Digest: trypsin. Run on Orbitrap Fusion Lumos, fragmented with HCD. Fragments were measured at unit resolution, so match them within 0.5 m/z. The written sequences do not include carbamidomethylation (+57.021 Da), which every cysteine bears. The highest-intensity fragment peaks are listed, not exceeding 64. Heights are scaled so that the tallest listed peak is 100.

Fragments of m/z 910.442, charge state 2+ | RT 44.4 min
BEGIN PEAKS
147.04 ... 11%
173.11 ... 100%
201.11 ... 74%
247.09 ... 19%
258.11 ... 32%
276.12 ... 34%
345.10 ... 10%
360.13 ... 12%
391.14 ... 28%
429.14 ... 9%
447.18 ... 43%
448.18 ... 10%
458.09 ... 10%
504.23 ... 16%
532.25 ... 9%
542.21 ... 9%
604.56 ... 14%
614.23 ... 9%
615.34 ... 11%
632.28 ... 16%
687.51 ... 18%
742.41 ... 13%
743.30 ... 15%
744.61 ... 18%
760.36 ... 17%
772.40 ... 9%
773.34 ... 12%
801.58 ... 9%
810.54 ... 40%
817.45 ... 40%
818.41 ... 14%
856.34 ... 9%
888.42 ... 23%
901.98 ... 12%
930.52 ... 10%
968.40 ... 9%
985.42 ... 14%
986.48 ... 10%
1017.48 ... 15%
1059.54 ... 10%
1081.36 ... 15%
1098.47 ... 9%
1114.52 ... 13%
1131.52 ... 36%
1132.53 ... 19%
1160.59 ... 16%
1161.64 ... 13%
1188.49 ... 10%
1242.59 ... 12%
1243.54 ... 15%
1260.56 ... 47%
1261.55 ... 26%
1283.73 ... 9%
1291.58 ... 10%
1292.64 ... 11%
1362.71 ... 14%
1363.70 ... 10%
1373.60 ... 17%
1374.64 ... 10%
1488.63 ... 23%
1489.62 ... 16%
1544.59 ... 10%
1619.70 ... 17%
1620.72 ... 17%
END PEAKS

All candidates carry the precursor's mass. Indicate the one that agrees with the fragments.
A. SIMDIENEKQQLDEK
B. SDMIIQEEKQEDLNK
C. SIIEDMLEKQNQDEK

Final answer: A, SIMDIENEKQQLDEK. Totals of matched b and y ions: 21 for A, 7 for B and 11 for C.

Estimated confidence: 99%
Assigned peaks: 147.04 y1 | 173.11 a2 | 201.11 b2 | 258.11 y2-H2O | 276.12 y2 | 391.14 y3 | 429.14 b4-H2O | 447.18 b4 | 448.18 b4 M+1 | 504.23 y4 | 532.25 a5 | 542.21 b5-H2O | 614.23 y5-H2O | 615.34 y5-NH3 | 632.28 y5 | 687.51 y11++ | 742.41 y6-H2O | 743.30 y6-NH3 | 760.36 y6 | 810.54 y13++ | 888.42 y7 | 1017.48 y8 | 1114.52 y9-NH3 | 1131.52 y9 | 1132.53 y9 M+1 | 1188.49 b10 | 1242.59 y10-H2O | 1243.54 y10-NH3 | 1260.56 y10 | 1261.55 y10 M+1 | 1373.60 y11 | 1374.64 y11 M+1 | 1488.63 y12 | 1489.62 y12 M+1 | 1544.59 b13 | 1619.70 y13 | 1620.72 y13 M+1